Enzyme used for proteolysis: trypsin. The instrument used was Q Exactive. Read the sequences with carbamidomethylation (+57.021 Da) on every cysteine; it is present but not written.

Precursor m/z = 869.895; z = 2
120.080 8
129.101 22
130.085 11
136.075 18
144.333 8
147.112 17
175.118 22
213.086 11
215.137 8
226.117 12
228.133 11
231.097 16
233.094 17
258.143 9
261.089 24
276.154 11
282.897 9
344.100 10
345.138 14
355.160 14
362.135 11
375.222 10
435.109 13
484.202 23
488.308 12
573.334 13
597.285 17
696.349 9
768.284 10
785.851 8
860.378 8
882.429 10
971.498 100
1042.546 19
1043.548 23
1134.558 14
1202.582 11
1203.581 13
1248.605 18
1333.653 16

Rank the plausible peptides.
METENYPQEEIVEK
Reliability: 99%

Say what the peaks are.
y1 = 147.112, y2 = 276.154, y3 = 375.222, y4 = 488.308, y8 = 971.498, y9 = 1134.558, y10 = 1248.605, b2 = 261.089, b3 = 362.135, b6 = 768.284, y1-H2O = 129.101, y1-NH3 = 130.085, y2-H2O = 258.143, a2 = 233.094, int(ET-H2O) = 213.086, int(PQ) = 226.117, int(ET) = 231.097, int(TEN) = 345.138, int(PQE) = 355.160, int(PQEE) = 484.202, int(PQEEI) = 597.285, int(PQEEIV) = 696.349, Y immonium = 136.075
Probable second peptide in the scan: CNCVCPGTVDTPSLR, charge 2, m/z 868.38; its peaks: y1 = 175.118, b3 = 435.109, y5 = 573.334, y10 = 1042.546, y11 = 1202.582